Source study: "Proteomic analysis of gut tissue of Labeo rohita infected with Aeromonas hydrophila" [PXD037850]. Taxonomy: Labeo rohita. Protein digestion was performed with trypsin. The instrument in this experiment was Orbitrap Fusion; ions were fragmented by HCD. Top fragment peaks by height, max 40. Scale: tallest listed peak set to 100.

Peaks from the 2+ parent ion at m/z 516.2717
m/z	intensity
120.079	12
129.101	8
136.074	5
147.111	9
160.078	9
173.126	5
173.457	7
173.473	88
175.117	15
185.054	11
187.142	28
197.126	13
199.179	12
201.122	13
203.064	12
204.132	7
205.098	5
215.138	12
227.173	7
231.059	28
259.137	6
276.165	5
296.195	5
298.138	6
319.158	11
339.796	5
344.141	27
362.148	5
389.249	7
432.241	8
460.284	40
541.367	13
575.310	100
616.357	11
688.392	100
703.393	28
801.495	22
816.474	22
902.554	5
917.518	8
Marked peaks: 175.117 [y1]; 199.179 [int. II-CO]; 203.064 [a2]; 227.173 [int. II]; 231.059 [b2]; 259.137 [y2-NH3]; 276.165 [y2]; 344.141 [b3]; 389.249 [y3]; 460.284 [y4]; 575.310 [y5]; 688.392 [y6]
Proposed sequence: DDIIDAITR (prob. 99%)
Formula: C43H74N12O17 | Theoretical neutral mass: 1030.5295 Da | Error: -0.6 ppm | Share of listed intensity explained: 49% | Bonds covered: 7 of 8 | Precursor neutral mass: 1030.529 Da
Likely also present: LTLSALIDGK/2 at m/z 515.81, with 147.111 [y1]; 204.132 [y2]; 215.138 [b2]; 319.158 [y3]; 432.241 [y4]; 616.357 [y6]; 703.393 [y7]; 816.474 [y8]; 917.518 [y9]